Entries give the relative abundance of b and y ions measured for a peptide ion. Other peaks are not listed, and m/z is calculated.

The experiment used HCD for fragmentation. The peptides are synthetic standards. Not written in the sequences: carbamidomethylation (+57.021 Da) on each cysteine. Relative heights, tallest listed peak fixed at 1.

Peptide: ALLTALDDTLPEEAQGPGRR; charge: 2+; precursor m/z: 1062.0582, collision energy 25
175.119,0.05 "y1"
185.128,0.01 "b2"
399.260,0.02 "b4"
470.297,0.04 "b5"
542.316,0.02 "y5"
548.778,0.03 "y10^2"
583.381,0.02 "b6"
605.320,0.03 "y11^2"
655.844,0.87 "y12^2"
698.408,0.03 "b7"
713.358,1.00 "y13^2"
741.411,0.09 "y7"
770.871,0.05 "y14^2"
813.435,0.05 "b8"
862.932,0.03 "y16^2"
870.454,0.07 "y8"
913.456,0.02 "y17^2"
914.483,0.05 "b9"
969.998,0.03 "y18^2"
1027.567,0.05 "b10"
1096.549,0.07 "y10"
1209.633,0.02 "y11"
1253.662,0.02 "b12"
1310.681,0.12 "y12"
1425.708,0.05 "y13"
1948.997,0.03 "b19"

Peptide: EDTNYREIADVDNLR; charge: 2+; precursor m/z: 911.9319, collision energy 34
175.119,0.22 "y1"
245.077,0.04 "b2"
288.203,0.04 "y2"
402.246,0.60 "y3"
460.167,0.02 "b4"
517.273,0.05 "y4"
604.265,0.01 "b10^2"
616.341,0.55 "y5"
623.231,0.02 "b5"
682.352,0.02 "y11^2"
731.368,0.09 "y6"
739.373,0.02 "y12^2"
779.332,0.04 "b6"
789.897,1.00 "y13^2"
802.405,0.18 "y7"
847.411,0.13 "y14^2"
908.374,0.02 "b7"
915.489,0.10 "y8"
1021.458,0.02 "b8"
1044.532,0.14 "y9"
1092.496,0.02 "b9"
1207.523,0.38 "b10"
1306.591,0.02 "b11"
1421.618,0.20 "b12"
1535.661,0.02 "b13"

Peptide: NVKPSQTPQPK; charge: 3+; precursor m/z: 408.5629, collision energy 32
147.113,0.06 "y1"
171.610,0.01 "b3^2"
214.119,0.10 "b2"
235.142,0.18 "y4^2"
244.166,1.00 "y2"
285.666,0.01 "y5^2"
342.214,0.01 "b3"
372.224,0.04 "y3"
439.266,0.01 "b4"
441.738,0.09 "y8^2"
469.277,0.69 "y4"
505.785,0.09 "y9^2"
526.298,0.08 "b5"
570.325,0.23 "y5"
654.357,0.08 "b6"
698.383,0.01 "y6"
785.415,0.07 "y7"
882.468,0.16 "y8"

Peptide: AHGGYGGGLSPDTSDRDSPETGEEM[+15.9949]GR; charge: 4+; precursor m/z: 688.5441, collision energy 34
175.119,0.04 "y1"
209.103,0.35 "b2"
232.140,0.06 "y2"
254.613,0.01 "y4^2"
266.125,0.08 "b3"
300.630,0.02 "b7^2"
319.134,0.01 "y5^2"
323.146,0.07 "b4"
329.141,0.06 "b8^2"
347.645,0.02 "y6^2"
379.176,0.10 "y3"
385.683,0.04 "b9^2"
398.169,0.09 "y7^2"
429.199,0.18 "b10^2"
477.725,0.01 "b11^2"
486.210,0.13 "b5"
508.218,0.14 "y4"
510.231,0.01 "b16^3"
511.216,0.08 "y9^2"
543.231,0.07 "b6"
554.732,0.01 "y10^2"
585.762,0.01 "b13^2"
600.253,0.10 "b7"
612.246,0.02 "y11^2"
629.278,0.09 "b14^2"
632.262,0.30 "y17^3"
637.261,0.08 "y5"
657.274,1.00 "b8"
661.273,0.03 "y18^3"
690.296,0.11 "y12^2"
694.282,0.22 "y6"
747.810,0.03 "y13^2"
770.358,0.45 "b9"
791.326,0.11 "y14^2"
795.330,0.17 "y7"
810.343,0.17 "y23^3"
822.356,0.01 "b17^2"
841.850,0.29 "y15^2"
848.358,0.01 "y25^3"
857.390,0.23 "b10"
865.872,0.02 "b18^2"
899.363,0.26 "y16^2"
924.373,0.03 "y8"
947.890,0.57 "y17^2"
978.920,0.02 "b20^2"
991.406,0.10 "y18^2"
1021.425,0.03 "y9"
1108.458,0.03 "y10"
1223.484,0.01 "y11"

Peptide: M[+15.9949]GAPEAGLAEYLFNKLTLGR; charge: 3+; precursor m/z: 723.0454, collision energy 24
175.119,0.01 "y1"
205.064,0.26 "b2"
276.101,0.30 "b3"
446.272,0.01 "y4"
502.197,0.01 "b5"
559.356,0.01 "y5"
612.859,0.01 "y10^2"
677.380,0.01 "y11^2"
712.898,0.02 "y12^2"
797.951,0.04 "y14^2"
833.470,0.04 "y15^2"
897.991,0.02 "y16^2"
946.517,1.00 "y17^2"
982.036,0.03 "y18^2"
1010.547,0.03 "y19^2"
1353.753,0.01 "y11"

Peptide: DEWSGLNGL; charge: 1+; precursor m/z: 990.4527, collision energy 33
189.123,0.15 "y2"
245.077,1.00 "b2"
303.166,0.59 "y3"
431.156,0.94 "b3"
518.188,0.44 "b4"
560.304,0.11 "y6"
575.210,0.46 "b5"
688.294,0.33 "b6"
859.358,0.13 "b8"